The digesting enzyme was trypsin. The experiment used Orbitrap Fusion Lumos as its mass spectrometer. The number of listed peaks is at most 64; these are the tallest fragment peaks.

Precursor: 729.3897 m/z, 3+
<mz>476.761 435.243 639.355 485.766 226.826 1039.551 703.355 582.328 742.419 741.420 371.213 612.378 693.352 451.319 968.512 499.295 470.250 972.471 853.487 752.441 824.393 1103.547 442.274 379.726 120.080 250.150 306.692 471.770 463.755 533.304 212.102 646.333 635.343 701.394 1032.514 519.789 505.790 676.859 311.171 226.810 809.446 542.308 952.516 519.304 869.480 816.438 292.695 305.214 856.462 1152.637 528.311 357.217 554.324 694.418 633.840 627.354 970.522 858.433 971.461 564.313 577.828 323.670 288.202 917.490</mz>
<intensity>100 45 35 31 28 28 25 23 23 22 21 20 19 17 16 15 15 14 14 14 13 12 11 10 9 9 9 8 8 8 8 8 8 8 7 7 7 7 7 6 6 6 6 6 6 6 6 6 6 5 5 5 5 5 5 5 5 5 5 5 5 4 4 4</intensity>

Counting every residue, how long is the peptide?
It has 18 residues.

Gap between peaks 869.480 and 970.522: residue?
The residue matching the gap of 101.042 is threonine (T), residue mass 101.048.

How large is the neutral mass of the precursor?
A neutral mass of 2185.147 Da follows from (m/z − 1.00728) × 3.

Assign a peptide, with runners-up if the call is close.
{"[TMTpro]-HGLEQTIADTLGPGGIM[Oxidation]R": "98%"}

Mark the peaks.
212.10 internal GPG, 250.15 b2^2, 305.21 tag ion, 306.69 b3^2, 323.67 y6^2, 371.21 b4^2, 435.24 y3, 442.27 b1, 476.76 b6-H2O^2, 485.77 b6^2, 499.30 b2, 533.30 b7-H2O^2, 542.31 b7^2, 577.83 b8^2, 612.38 b3, 635.34 b9^2, 639.36 y7-CH4SO, 646.33 y6, 676.86 b10-H2O^2, 703.36 y7, 741.42 b4, 752.44 y8-CH4SO, 816.44 y8, 853.49 y9-CH4SO, 869.48 b5, 917.49 y9, 952.52 b6-H2O, 968.51 y10-CH4SO, 970.52 b6, 1032.51 y10, 1039.55 y11-CH4SO, 1103.55 y11, 1152.64 y12-CH4SO
Probable second peptide in the scan: [TMTpro]-MQEMFGEATNPTIAQGR (3+, m/z 729.03): 564.31 b2, 693.35 b3, 742.42 y7, 824.39 b4, 856.46 y8, 971.46 b5